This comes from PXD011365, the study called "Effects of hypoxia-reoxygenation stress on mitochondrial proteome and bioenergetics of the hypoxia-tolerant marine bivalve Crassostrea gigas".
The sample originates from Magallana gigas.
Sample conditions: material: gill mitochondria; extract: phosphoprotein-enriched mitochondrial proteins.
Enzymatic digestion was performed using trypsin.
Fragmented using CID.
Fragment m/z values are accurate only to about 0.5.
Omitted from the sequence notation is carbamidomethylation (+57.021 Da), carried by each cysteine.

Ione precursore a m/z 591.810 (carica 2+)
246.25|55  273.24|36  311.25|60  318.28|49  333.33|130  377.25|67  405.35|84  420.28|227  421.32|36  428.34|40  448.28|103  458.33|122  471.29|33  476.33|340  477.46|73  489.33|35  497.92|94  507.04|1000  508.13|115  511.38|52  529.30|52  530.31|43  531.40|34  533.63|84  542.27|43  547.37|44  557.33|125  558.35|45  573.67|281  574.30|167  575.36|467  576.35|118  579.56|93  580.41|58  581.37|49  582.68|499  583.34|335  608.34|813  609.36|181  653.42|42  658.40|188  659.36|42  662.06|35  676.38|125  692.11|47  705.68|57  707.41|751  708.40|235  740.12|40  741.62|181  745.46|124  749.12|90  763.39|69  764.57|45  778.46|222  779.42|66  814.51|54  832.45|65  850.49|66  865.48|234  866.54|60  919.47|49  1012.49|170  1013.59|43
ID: VAFSAVTSSSAR
Confidence: 0.99
Other possibilities: -
Modified residues: none
Calculated mass: 1181.6041 Da
Intensity explained: 77%
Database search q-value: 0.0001
Source protein: C1q domain-containing protein (A0A8W8JDE8)
Position in protein: 49-60
Protein's organism: Magallana gigas
Measured neutral mass: 1181.605 Da
Order not fixed by the main ion series: A11-R12
Fragment ions:
246.25,y2
318.28,b3
333.33,y3
377.25,a4
405.35,b4
420.28,y4
421.32,y4 iso1
448.28,a5
458.33,b5-H2O
476.33,b5
477.46,b5 iso1
489.33,y5-H2O
497.92,y10-H2O^2
507.04,y10^2
542.27,y11^2
547.37,a6
557.33,b6-H2O
558.35,b6-H2O iso1
575.36,b6
576.35,b6 iso1
582.68,parent-H2O^2
608.34,y6
609.36,y6 iso1
658.40,b7-H2O
659.36,b7-H2O iso1
676.38,b7
707.41,y7
708.40,y7 iso1
745.46,b8-H2O
763.39,b8
778.46,y8
779.42,y8 iso1
832.45,b9-H2O
850.49,b9
865.48,y9
866.54,y9 iso1
919.47,b10-H2O
1012.49,y10
1013.59,y10 iso1